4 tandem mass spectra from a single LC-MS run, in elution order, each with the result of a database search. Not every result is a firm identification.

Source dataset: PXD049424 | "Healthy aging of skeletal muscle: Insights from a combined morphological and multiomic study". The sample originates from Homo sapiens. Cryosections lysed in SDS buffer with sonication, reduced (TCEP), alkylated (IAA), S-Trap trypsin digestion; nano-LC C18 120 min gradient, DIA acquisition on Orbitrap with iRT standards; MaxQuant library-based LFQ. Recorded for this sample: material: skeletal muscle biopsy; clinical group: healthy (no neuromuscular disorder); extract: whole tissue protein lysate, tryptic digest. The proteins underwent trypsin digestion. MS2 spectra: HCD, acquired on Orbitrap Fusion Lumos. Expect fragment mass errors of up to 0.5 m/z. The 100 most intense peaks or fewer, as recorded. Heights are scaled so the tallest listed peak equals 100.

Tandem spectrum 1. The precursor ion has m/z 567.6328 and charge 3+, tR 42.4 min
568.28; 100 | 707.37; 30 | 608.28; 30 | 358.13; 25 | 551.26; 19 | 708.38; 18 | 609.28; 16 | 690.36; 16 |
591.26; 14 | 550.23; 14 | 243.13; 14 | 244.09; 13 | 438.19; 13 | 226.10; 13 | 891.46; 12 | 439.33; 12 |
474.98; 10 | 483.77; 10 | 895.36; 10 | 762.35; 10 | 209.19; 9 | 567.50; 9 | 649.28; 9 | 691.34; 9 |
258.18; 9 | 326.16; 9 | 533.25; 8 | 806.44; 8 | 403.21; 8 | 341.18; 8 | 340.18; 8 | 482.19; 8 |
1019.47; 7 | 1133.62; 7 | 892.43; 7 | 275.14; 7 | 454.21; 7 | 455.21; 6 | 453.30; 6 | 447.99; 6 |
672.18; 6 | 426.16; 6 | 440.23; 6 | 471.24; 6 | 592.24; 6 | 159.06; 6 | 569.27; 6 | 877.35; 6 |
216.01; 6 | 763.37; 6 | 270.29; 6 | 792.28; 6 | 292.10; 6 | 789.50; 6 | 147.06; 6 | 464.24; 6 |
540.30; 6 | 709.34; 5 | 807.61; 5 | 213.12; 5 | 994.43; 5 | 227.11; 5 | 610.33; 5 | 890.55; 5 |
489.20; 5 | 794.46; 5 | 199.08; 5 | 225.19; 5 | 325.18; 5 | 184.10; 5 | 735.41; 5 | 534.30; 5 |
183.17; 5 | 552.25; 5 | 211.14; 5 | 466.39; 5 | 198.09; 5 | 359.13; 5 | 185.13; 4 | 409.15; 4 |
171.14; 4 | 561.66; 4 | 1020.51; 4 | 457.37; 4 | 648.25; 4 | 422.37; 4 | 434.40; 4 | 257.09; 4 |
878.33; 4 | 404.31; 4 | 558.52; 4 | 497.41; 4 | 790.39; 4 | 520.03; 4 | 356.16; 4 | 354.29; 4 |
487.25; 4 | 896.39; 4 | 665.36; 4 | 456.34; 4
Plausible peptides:
1. NKDPLN[Ammonia-loss]ETVVGLYQK: 0.70
Neutral mass: 1699.877 Da
Peak labels:
- y1+, 147.06
- b2-NH3+, 226.10
- b2+, 243.13
- y2-H2O+, 257.09
- y2+, 275.14
- y6++, 354.29
- b3+, 358.13
- b3+ isotope, 359.13
- y3+, 438.19
- y8++, 454.21
- y4-H2O+, 533.25
- a5+, 540.30
- b5-H2O+, 550.23
- y4+, 551.26
- y4+ isotope, 552.25
- y5+, 608.28
- b6-NH3+, 648.25
- b6+, 665.36
- y6-NH3+, 690.36
- y6-NH3+ isotope, 691.34
- y6+, 707.37
- y6+ isotope, 708.38
- y7+, 806.44
- y7+ isotope, 807.61
- b8-H2O+, 877.35
- b8+, 895.36
- b8+ isotope, 896.39
- b9+, 994.43
- y10+, 1133.62

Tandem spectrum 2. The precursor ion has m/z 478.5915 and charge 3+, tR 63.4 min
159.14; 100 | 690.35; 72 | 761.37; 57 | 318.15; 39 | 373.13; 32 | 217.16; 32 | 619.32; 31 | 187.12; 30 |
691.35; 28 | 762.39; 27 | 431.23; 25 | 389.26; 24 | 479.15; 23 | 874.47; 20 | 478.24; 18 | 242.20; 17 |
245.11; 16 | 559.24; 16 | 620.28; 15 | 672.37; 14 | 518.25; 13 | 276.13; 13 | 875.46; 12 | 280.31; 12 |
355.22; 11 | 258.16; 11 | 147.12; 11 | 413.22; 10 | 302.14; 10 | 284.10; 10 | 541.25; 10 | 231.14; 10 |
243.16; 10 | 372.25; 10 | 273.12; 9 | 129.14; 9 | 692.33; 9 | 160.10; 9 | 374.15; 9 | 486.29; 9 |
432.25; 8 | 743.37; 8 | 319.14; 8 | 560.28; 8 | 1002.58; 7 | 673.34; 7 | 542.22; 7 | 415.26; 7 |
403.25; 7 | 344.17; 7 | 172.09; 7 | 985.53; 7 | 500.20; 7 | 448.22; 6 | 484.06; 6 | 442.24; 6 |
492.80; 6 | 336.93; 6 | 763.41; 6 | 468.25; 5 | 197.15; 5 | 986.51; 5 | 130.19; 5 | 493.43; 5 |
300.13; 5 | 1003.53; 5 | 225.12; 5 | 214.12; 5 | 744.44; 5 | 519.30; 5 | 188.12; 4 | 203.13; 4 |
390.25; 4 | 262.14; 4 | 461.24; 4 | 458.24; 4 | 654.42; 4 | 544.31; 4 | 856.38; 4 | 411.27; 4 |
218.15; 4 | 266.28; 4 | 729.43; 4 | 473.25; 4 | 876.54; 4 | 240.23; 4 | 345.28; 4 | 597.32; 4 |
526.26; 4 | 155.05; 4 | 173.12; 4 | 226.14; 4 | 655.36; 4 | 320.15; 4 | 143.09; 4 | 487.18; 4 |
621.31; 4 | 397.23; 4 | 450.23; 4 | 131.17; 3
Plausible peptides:
1. SVMLQIAATELEK selected as M+1: 0.35
2. SVMLQ[Deamidated]IAATELEK: 0.35
Neutral mass: 1432.753 Da (M+1 peak)
Peak labels for the leading candidate:
- y1-H2O+, 129.14
- y1+, 147.12
- a2+, 159.14
- b2+, 187.12
- y2-H2O+, 258.16
- y2+, 276.13
- b5++, 280.31
- b3-H2O+, 300.13
- b3+, 318.15
- y3+, 389.26
- y3+ isotope, 390.25
- b4-H2O+, 413.22
- b4+, 431.23
- b4+ isotope, 432.25
- b9++, 458.24
- y4+, 518.25
- y4+ isotope, 519.30
- b5-H2O+, 541.25
- b5+, 559.24
- b5+ isotope, 560.28
- y5+, 619.32
- y5+ isotope, 620.28
- b6+, 672.37
- y6+, 690.35
- y6+ isotope, 691.35
- b7+, 743.37
- b7+ isotope, 744.44
- y7+, 761.37
- y7+ isotope, 762.39
- y8+, 874.47
- y8+ isotope, 875.46
- y9+, 1002.58
- y9+ isotope, 1003.53

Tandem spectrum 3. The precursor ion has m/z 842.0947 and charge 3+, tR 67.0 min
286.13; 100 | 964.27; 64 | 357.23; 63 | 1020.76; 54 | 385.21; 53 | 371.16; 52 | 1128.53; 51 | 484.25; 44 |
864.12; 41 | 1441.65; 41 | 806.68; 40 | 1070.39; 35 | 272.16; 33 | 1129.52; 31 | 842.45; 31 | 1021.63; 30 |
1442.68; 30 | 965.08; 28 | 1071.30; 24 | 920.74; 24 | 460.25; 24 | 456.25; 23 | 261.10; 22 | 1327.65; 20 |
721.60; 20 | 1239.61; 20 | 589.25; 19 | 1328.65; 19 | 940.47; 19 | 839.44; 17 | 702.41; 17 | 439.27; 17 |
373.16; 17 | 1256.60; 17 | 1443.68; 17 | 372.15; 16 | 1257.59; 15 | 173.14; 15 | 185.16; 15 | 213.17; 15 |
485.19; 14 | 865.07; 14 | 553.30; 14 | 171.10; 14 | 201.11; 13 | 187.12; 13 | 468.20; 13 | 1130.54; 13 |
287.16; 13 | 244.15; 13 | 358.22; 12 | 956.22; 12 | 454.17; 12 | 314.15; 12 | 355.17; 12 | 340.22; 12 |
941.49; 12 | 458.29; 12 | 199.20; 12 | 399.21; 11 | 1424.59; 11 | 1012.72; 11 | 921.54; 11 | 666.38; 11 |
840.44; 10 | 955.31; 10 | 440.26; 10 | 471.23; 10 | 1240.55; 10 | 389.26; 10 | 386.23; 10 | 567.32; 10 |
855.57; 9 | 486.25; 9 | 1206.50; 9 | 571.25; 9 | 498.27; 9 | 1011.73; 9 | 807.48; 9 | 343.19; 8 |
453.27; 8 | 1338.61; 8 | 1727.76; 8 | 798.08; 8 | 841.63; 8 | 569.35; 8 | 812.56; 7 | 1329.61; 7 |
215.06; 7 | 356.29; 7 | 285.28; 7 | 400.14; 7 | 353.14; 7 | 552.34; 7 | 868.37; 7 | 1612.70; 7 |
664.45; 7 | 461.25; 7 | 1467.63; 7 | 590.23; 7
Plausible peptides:
1. IGDVVLSIDGIN[Deamidated]AQGMTHLEAQNK: 0.65
2. IGDVVLSIDGINAQ[Deamidated]GMTHLEAQNK: 0.30
Source protein: PDZ and LIM domain protein 5 (PDLIM5, Q96HC4) | Neutral mass: 2523.262 Da
Peak labels for the leading candidate:
- b2+, 171.10
- y2-NH3+, 244.15
- y2+, 261.10
- b3+, 286.13
- a4+, 357.23
- y3-H2O+, 371.16
- b4+, 385.21
- b4+ isotope, 386.23
- y3+, 389.26
- a5+, 456.25
- y4+, 460.25
- y4+ isotope, 461.25
- b5+, 484.25
- b5+ isotope, 485.19
- a6+, 569.35
- y5-H2O+, 571.25
- y5+, 589.25
- y5+ isotope, 590.23
- y12++, 664.45
- b7-H2O+, 666.38
- y6+, 702.41
- y15++, 806.68
- y7+, 839.44
- y7+ isotope, 840.44
- y16-H2O++, 855.57
- y16++, 864.12
- y8+, 940.47
- y8+ isotope, 941.49
- y18++, 964.27
- y19++, 1020.76
- y20++, 1070.39
- y10+, 1128.53
- y10+ isotope, 1129.52
- y23++, 1206.50
- y11-NH3+, 1239.61
- y11-NH3+ isotope, 1240.55
- y11+, 1256.60
- y11+ isotope, 1257.59
- y12+, 1327.65
- y12+ isotope, 1328.65
- y15+, 1612.70
- y16+, 1727.76

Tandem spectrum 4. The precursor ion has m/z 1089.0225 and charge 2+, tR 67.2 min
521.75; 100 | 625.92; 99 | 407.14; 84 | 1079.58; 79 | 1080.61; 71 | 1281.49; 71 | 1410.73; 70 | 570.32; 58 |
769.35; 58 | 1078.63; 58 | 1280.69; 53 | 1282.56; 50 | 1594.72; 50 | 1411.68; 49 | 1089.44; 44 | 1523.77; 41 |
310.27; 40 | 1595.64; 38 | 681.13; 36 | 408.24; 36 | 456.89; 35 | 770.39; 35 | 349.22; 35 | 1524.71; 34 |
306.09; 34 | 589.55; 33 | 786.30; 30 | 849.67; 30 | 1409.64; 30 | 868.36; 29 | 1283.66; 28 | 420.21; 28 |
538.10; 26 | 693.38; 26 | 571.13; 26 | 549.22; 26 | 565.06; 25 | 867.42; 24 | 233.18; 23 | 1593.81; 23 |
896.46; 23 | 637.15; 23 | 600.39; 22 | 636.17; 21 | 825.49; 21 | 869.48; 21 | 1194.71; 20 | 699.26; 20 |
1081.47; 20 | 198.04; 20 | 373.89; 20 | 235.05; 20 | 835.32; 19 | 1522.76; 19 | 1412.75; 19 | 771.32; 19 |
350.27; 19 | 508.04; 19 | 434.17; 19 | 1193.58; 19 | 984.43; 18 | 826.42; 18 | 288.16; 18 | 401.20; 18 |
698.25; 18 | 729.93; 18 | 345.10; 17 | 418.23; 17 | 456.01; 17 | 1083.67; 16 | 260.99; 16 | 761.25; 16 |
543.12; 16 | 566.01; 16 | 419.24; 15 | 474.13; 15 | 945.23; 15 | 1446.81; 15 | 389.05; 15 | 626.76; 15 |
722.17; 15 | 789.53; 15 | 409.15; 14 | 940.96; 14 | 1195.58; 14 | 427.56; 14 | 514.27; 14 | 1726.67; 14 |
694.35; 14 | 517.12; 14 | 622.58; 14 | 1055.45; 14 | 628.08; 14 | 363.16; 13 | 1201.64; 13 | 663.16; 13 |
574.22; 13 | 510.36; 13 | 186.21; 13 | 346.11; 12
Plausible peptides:
1. YGQSFALESDPIVAQ[Deamidated]YPYK: 0.50
2. YGQSFALESDPIVAQYPYK selected as M+1: 0.10
Neutral mass: 2176.030 Da
Peak labels for the leading candidate:
- y2+, 310.27
- b3+, 349.22
- y3+, 407.14
- b4-H2O+, 418.23
- y4+, 570.32
- y4+ isotope, 571.13
- y5+, 699.26
- y6+, 770.39
- y6+ isotope, 771.32
- a8+, 868.36
- y7+, 869.48
- b8+, 896.46
- y9+, 1079.58
- y10+, 1194.71
- y11+, 1281.49
- y11+ isotope, 1282.56
- y12+, 1410.73
- y12+ isotope, 1411.68
- y13+, 1523.77
- y13+ isotope, 1524.71
- y14+, 1594.72
- y14+ isotope, 1595.64